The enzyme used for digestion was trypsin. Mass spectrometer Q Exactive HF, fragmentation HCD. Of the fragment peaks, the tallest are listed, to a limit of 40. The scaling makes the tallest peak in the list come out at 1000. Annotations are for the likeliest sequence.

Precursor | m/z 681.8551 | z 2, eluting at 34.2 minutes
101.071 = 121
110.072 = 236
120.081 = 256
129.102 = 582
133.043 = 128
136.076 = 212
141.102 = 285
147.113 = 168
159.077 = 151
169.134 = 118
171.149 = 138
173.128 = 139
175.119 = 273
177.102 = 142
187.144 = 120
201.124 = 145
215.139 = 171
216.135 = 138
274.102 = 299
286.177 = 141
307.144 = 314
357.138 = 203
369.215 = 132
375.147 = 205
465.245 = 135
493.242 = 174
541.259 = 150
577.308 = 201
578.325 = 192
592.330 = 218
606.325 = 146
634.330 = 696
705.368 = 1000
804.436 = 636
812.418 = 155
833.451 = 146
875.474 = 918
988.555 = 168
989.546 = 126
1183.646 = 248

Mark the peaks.
y7 705.368, y9 875.474, y6 634.330, y8 804.436, b3 274.102, y1 175.119, F immonium 120.081, b4 375.147, b4-18 357.138, y5 577.308, internal TL 215.139, y10 988.555, b2 159.077, b6-18 541.259, internal TLA 286.177, internal TL-28 187.144

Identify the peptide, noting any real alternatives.
TGDTLAVAGPAFSR - near certain, 99%